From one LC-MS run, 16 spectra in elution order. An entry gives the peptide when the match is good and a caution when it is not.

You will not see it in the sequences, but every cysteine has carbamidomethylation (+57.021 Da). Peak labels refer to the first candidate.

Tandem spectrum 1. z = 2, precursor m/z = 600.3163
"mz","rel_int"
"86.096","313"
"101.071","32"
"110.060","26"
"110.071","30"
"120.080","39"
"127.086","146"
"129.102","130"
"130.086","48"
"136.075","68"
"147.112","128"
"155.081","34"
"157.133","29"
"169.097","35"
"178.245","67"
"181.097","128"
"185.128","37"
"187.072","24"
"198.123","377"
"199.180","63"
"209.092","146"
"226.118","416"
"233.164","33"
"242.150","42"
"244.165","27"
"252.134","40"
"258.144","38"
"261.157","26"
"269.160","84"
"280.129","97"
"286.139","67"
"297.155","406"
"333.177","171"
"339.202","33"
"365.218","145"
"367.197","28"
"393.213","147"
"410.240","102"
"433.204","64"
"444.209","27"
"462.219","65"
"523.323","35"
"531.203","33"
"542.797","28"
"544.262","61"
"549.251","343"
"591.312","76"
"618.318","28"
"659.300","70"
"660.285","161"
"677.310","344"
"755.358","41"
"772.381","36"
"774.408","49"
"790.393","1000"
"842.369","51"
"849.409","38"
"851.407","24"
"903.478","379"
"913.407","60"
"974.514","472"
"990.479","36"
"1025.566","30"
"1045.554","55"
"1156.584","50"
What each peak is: nothing assigned
Possible identities: no confident match

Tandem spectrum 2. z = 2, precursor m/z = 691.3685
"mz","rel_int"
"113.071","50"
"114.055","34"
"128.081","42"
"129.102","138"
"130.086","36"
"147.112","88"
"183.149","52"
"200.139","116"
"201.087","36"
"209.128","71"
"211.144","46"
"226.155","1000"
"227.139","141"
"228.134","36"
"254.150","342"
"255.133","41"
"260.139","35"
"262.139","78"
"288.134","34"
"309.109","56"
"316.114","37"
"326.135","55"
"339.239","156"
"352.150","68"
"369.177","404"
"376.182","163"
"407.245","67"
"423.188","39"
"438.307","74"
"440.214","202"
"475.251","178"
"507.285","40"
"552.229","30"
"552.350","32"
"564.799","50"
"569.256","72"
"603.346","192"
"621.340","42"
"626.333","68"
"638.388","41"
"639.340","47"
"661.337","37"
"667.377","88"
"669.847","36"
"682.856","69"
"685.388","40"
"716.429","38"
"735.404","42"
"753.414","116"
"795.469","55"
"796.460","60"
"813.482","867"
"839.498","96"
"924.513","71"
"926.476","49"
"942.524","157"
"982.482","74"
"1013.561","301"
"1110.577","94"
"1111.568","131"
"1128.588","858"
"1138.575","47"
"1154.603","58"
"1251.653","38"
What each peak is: nothing assigned
Possible identities: none found

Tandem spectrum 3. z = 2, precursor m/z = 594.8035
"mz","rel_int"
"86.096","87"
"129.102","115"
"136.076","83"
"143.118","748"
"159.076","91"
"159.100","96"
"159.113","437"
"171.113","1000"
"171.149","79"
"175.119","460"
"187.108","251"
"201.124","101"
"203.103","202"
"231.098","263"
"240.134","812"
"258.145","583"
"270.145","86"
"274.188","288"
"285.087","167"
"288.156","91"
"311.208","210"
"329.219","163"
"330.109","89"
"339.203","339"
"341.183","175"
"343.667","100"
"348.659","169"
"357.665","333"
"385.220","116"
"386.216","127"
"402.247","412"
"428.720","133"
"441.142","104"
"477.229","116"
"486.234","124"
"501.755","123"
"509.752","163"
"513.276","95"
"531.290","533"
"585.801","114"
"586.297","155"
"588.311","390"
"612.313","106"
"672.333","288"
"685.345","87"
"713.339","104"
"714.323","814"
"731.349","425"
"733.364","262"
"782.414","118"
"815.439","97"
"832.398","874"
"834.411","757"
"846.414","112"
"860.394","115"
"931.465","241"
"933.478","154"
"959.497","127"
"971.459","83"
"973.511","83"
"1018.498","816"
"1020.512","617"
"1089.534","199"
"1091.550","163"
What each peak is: nothing assigned
Possible identities: no peptide assigned

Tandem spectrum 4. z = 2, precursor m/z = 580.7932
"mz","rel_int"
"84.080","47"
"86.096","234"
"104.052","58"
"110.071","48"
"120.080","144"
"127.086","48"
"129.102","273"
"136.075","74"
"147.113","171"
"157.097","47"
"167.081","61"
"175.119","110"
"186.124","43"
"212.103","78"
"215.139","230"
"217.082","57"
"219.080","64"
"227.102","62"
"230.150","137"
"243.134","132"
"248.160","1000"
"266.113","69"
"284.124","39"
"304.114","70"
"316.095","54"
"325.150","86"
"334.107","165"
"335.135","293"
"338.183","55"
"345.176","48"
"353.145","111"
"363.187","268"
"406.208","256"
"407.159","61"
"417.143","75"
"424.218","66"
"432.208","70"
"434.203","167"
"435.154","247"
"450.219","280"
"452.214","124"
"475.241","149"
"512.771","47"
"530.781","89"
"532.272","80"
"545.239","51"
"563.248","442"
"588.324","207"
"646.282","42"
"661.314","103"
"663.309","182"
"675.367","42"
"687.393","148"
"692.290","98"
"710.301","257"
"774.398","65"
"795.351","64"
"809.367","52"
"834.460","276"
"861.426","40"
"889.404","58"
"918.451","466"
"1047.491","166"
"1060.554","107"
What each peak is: nothing assigned
Possible identities: no confident match

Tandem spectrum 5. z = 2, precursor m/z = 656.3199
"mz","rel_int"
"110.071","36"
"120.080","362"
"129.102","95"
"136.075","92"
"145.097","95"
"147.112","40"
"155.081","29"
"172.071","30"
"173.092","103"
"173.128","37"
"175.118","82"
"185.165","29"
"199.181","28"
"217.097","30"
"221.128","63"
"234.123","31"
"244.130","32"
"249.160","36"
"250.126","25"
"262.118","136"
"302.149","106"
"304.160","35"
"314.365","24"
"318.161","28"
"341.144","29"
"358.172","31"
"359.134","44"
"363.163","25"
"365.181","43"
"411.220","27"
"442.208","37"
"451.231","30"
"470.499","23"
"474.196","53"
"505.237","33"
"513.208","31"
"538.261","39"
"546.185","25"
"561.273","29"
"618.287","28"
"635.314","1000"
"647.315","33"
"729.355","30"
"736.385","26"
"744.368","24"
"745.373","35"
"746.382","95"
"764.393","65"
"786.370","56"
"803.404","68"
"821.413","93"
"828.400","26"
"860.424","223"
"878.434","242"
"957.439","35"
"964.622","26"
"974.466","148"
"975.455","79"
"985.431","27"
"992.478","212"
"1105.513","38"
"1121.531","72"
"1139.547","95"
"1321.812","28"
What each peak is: nothing assigned
Possible identities: unidentified

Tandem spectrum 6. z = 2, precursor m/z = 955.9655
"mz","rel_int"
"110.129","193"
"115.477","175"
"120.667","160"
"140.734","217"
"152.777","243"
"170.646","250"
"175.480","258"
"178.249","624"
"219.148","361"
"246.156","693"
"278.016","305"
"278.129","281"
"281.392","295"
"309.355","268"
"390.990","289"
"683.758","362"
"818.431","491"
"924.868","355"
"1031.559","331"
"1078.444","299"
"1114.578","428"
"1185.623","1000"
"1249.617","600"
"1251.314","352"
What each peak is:
- y11-CH4SO, 1185.623
- y2, 246.156
- y11, 1249.617
- y7, 818.431
- y10-CH4SO, 1114.578
- a2, 219.148
- y9, 1031.559
Possible identities:
- VFSDNVAM[Oxidation]NVTLKDDAR	probable, 85%
Mods: oxidation on M8 | Theoretical neutral mass: 1909.9204 Da | Precursor error: -2.1 ppm | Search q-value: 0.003

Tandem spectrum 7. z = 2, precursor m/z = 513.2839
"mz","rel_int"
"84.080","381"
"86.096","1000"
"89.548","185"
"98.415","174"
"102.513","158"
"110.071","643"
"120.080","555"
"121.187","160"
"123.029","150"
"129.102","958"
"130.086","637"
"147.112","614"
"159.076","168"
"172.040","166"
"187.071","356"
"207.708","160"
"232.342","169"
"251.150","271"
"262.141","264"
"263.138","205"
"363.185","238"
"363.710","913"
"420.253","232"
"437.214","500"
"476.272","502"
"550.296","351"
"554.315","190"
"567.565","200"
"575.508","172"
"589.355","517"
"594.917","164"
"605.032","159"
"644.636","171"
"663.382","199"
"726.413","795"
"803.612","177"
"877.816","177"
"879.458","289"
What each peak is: nothing assigned
Possible identities: unidentified

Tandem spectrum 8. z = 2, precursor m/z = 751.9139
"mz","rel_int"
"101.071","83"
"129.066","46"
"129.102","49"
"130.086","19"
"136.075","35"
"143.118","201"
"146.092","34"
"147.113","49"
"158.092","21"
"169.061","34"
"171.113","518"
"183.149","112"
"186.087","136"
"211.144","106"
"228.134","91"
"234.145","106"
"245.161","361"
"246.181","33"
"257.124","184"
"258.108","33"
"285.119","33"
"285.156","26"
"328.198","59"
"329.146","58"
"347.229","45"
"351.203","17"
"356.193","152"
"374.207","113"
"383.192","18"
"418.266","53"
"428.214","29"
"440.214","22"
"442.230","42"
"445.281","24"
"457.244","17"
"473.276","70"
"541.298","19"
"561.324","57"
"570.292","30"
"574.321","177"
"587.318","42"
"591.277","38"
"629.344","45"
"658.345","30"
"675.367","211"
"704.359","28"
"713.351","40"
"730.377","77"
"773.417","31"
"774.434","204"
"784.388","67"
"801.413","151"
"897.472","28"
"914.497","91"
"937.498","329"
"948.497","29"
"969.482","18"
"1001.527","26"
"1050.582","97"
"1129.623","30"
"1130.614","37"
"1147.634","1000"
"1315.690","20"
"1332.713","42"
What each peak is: nothing assigned
Possible identities: unassigned

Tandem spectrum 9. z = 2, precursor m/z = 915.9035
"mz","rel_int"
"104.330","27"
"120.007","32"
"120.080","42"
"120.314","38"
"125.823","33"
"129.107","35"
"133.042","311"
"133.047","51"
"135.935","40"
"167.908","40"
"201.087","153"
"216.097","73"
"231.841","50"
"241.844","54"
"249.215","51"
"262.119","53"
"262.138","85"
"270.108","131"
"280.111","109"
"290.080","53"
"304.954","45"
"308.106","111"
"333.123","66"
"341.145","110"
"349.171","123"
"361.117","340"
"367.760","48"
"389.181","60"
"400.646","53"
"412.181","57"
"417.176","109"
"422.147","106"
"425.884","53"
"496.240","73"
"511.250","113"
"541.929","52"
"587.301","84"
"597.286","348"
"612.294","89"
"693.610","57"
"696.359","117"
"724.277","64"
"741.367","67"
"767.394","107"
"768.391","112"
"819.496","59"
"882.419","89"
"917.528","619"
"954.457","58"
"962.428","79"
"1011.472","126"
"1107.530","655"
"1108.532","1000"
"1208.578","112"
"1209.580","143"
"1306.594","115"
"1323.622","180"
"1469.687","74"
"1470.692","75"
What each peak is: nothing assigned
Possible identities: not identified
A peptide near this m/z would explain some peaks: AECFNTPGADAVTFSDK, charge 2, m/z 915.40; its peaks: b2 201.087, y2 262.138, y3 349.171, b3 361.117, y4 496.240, y5 597.286, y6 696.359, y7 767.394, y8 882.419, y11 1107.530, y12 1208.578, y14 1469.687

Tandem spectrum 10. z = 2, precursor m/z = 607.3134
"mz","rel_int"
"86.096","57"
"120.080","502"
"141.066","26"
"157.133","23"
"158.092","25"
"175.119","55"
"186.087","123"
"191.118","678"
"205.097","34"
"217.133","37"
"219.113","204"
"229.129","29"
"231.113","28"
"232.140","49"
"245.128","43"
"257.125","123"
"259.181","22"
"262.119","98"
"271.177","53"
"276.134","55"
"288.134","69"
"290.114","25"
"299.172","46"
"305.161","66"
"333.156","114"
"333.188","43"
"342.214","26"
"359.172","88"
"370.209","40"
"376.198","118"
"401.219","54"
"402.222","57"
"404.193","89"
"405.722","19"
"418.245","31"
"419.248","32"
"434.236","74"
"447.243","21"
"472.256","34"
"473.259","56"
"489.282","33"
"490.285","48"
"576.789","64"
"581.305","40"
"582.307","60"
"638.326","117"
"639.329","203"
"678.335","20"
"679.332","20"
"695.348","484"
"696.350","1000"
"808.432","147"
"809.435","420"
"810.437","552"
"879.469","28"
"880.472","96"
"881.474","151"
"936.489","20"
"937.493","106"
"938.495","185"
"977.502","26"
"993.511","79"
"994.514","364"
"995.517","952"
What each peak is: nothing assigned
Possible identities: no confident match
A peptide near this m/z would explain some peaks: AFGGALGGFTTGR, charge 2, m/z 606.31; its peaks: y1 175.119, b2 219.113, y2 232.140, b3 276.134, b4 333.156, y3 333.188, b5 404.193, y4 434.236, y5 581.305, y6 638.326, y7 695.348, y8 808.432, y9 879.469, y10 936.489, y11 993.511

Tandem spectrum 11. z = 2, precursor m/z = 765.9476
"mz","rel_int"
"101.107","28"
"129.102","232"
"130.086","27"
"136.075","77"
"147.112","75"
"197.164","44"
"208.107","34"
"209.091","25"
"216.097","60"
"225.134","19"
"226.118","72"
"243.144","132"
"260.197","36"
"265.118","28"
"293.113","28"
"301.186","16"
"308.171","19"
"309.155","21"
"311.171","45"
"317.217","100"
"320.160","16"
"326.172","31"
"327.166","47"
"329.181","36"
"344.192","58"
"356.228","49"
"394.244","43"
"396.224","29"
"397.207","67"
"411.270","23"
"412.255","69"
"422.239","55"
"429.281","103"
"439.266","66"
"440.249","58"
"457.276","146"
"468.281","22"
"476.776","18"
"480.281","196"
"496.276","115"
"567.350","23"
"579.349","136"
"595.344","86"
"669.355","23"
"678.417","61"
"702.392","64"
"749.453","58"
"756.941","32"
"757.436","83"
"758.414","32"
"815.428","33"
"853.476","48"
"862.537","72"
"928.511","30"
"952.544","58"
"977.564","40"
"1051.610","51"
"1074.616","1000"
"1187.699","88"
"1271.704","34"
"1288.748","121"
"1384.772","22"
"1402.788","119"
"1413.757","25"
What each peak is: nothing assigned
Possible identities: not identified

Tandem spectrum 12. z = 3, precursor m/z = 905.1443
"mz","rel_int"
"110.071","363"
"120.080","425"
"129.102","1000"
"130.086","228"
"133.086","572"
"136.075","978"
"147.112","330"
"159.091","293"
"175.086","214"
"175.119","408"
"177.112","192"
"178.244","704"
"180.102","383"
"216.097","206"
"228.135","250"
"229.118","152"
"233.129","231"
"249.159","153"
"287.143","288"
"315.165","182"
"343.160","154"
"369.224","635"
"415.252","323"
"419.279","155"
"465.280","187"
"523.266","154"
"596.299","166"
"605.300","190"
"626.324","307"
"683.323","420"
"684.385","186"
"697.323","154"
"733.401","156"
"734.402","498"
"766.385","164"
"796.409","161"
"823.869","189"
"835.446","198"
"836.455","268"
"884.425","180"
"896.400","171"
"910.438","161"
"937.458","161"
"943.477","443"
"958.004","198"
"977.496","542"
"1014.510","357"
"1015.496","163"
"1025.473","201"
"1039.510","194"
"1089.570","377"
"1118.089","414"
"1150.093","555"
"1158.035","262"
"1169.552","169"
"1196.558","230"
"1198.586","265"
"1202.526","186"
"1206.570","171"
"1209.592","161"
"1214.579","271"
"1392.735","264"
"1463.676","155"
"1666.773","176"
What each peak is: nothing assigned
Possible identities: unassigned

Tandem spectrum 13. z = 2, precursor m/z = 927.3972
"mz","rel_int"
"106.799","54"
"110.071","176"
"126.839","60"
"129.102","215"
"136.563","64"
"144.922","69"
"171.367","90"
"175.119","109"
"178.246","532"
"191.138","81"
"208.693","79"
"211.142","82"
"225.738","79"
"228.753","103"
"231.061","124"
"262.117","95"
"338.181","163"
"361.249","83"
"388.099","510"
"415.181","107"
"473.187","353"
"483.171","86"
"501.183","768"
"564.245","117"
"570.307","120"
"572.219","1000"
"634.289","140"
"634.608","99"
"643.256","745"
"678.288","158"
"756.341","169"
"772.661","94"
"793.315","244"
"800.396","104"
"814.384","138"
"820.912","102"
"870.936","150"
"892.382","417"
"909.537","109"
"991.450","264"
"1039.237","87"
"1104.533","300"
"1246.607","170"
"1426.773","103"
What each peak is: nothing assigned
Possible identities: unassigned

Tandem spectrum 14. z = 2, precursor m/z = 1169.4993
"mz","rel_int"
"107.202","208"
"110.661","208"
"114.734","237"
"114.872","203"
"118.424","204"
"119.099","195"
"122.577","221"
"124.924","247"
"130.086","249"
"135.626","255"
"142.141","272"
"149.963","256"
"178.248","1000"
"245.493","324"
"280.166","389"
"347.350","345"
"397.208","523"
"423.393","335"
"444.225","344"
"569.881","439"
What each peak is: nothing assigned
Possible identities: unknown

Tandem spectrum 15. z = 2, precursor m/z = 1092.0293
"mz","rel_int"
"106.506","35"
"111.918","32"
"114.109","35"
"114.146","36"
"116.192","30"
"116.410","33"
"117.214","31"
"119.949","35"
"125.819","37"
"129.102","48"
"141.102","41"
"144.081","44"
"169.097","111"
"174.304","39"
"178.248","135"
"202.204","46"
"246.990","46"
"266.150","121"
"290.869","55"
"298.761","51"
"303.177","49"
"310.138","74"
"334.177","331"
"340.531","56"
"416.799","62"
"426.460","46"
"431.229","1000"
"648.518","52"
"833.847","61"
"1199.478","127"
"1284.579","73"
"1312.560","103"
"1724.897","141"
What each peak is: nothing assigned
Possible identities: not identified

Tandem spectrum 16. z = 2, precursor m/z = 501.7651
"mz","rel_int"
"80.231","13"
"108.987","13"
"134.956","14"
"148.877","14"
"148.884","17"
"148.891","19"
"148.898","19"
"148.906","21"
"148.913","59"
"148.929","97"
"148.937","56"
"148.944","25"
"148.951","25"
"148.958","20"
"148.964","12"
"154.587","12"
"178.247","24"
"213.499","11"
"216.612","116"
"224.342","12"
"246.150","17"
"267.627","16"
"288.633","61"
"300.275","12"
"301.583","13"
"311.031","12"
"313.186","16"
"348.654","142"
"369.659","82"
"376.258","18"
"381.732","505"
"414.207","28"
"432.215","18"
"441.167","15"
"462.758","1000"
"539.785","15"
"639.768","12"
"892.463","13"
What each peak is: nothing assigned
Possible identities: no reliable match

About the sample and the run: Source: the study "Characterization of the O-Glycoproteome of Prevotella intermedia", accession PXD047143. Sample organism: Prevotella intermedia ATCC 25611 = DSM 20706. Sample details: strain: ATCC 25611. Proteolysis: trypsin. Acquisition was done on Orbitrap Fusion Lumos.